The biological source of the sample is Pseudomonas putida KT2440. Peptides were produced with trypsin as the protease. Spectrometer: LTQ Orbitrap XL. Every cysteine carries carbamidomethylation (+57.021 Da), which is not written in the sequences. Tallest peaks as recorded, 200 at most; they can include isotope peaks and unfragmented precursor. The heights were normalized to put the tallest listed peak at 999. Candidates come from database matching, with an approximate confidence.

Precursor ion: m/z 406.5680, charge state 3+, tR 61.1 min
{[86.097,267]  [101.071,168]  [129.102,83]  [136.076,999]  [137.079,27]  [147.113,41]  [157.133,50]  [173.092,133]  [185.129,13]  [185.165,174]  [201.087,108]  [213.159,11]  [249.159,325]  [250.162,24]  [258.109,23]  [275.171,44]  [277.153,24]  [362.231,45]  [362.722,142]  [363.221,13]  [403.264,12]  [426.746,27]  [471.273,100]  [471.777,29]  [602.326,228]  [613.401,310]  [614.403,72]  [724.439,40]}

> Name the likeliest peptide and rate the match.
- YLAEQPLKGAK [0.99]

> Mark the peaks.
136.076 Y immonium, 249.159 a2, 613.401 y6, 86.097 L/I immonium, 101.071 Q immonium, 362.722 y7-NH3²⁺, 173.092 int(AE-CO), 201.087 int(AE), 471.273 y9²⁺, 129.102 y1-H2O, 614.403 y6+i, 157.133 int(LA-CO), 275.171 y3, 147.113 y1, 724.439 y7-NH3, 471.777 y9²⁺+i, 426.746 y8-H2O²⁺, 137.079 Y immonium+i, 277.153 b2, 250.162 a2+i, 258.109 int(EQ), 185.129 int(LA), 363.221 y7-NH3²⁺+i, 403.264 y4